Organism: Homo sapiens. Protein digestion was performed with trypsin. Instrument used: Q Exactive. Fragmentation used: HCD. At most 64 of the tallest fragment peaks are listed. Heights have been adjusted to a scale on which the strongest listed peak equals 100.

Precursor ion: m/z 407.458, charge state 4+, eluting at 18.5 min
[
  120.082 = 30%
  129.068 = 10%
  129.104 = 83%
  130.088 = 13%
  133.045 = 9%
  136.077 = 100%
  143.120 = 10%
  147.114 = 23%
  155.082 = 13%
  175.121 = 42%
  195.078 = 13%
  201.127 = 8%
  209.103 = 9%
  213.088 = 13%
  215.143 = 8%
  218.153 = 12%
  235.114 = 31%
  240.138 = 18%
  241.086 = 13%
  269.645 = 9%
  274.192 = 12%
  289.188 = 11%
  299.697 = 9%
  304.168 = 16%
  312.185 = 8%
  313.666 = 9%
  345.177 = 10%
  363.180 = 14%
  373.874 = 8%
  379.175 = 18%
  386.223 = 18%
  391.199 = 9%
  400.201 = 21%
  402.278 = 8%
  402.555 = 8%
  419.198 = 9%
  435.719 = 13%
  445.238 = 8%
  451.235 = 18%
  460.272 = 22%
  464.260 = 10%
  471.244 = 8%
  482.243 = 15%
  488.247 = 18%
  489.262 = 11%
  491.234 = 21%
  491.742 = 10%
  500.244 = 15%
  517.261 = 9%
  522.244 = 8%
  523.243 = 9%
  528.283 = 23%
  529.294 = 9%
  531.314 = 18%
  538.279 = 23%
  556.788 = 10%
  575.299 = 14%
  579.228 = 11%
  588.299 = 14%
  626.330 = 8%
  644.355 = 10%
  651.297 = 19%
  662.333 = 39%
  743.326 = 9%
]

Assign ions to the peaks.
y(1) 175.121, y(2) 274.192, y(3) 460.272, y(4) 575.299, y(5) 662.333, y(6)^2 400.201, y(7)^2 435.719, y(8)^2 500.244, y(9)^2 556.788, y(6)-H2O^2 391.199, y(8)-H2O^2 491.234, b(2)-H2O 241.086, LEAH internal 451.235

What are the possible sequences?
EEQKLEAHSDWVR (prob. 0.99)

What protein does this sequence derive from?
Protein SEC13 homolog (SEC13, P55735), residues 204 to 216.